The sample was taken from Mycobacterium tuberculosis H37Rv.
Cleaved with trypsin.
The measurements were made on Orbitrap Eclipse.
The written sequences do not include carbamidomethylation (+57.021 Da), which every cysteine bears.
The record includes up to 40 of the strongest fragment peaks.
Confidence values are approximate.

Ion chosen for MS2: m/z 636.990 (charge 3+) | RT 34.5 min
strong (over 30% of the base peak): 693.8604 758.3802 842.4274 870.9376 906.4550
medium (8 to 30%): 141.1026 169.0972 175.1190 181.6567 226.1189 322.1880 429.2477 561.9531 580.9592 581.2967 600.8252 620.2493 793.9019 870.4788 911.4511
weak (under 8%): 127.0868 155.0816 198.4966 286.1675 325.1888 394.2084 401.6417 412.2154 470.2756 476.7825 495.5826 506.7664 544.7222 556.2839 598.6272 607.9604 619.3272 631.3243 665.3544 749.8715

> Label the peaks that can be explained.
  175.1190 y1
  870.4788 y9
  600.8252 y12++
  665.3544 y13++
  693.8604 y14++
  758.3802 y15++
  793.9019 y16++
  842.4274 y17++
  561.9531 y17+++
  870.9376 y18++
  580.9592 y18+++
  906.4550 y19++
  169.0972 b2
  226.1189 b3
  394.2084 b5
  429.2477 y4-NH3
  749.8715 y15-NH3++
  141.1026 a2
  127.0868 int(GP-CO)
  155.0816 int(GP)
  581.2967 y18+++ M+1

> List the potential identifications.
{"PAGPAEGESSRPAQGAATVR": "high"}